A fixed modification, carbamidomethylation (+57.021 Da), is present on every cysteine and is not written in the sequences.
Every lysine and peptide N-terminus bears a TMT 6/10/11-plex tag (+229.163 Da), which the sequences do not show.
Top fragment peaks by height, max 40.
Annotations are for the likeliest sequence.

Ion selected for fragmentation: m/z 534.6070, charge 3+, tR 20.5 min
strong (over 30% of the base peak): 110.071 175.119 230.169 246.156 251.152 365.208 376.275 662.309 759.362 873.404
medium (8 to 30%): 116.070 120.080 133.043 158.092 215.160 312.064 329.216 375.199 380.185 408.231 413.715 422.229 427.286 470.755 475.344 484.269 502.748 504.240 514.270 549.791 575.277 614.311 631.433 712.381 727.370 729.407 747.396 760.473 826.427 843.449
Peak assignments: 158.092 -> y_1-NH3 | 175.119 -> y_1 | 230.169 -> whole tag | 251.152 -> b_2(2+) | 365.208 -> b_4(2+) | 375.199 -> y_3 | 380.185 -> y_7(2+) | 413.715 -> b_5-NH3(2+) | 422.229 -> b_5(2+) | 470.755 -> b_6(2+) | 484.269 -> b_2-NH3 | 504.240 -> y_4 | 514.270 -> b_7(2+) | 549.791 -> b_8(2+) | 575.277 -> y_5 | 614.311 -> b_9(2+) | 662.309 -> y_6 | 712.381 -> b_4-NH3 | 729.407 -> b_4 | 759.362 -> y_7 | 826.427 -> b_5-NH3 | 843.449 -> b_5 | 873.404 -> y_8
Best hit: RDIDNPSAEAER
Confidence in the match: 99%
Modifications: only the fixed ones
Species: Mus musculus
Specificity: one end was not made by the enzyme
Residues whose order the peaks leave open: R1-D2, I3-D4, A10-E11

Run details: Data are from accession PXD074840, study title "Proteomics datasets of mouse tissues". The sample under study is from Mus musculus. Proteolysis was carried out with trypsin. Instrument: Orbitrap Exploris 240, HCD.